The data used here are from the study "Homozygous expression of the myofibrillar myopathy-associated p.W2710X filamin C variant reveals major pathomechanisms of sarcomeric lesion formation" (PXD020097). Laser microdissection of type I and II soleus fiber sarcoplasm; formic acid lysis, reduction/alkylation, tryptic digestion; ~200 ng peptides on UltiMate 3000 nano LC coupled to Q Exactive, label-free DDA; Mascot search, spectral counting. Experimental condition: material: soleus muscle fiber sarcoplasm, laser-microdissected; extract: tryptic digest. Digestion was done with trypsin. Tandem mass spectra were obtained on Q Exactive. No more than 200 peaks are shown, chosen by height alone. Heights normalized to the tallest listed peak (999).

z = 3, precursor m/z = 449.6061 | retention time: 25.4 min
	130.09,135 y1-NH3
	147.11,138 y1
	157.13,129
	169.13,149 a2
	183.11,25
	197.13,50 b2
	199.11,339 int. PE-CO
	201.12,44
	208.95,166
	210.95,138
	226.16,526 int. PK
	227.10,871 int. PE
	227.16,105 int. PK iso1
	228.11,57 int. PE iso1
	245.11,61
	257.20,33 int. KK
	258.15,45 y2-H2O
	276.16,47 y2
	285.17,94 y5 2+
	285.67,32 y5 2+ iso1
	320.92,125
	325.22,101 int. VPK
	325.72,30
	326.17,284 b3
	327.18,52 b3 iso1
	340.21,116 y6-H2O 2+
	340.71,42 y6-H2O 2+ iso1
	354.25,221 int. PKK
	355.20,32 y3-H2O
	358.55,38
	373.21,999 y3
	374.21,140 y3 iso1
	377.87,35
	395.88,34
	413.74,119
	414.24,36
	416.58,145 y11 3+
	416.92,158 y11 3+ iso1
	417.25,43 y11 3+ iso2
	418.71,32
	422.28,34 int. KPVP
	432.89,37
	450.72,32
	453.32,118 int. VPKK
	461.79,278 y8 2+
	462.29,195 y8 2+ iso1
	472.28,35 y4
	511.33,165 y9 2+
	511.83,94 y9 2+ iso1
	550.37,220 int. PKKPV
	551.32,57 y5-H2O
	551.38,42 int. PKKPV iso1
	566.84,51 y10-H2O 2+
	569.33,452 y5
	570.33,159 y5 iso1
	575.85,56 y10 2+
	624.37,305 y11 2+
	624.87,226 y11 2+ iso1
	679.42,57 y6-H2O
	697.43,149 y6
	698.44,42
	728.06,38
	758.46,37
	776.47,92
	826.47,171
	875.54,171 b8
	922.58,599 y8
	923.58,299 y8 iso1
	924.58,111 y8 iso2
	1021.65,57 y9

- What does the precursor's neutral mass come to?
  1345.796 Da = 3 × (m/z − 1.00728).

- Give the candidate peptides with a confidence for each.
  VPEVPKKPVPEK
Estimated probability: 0.99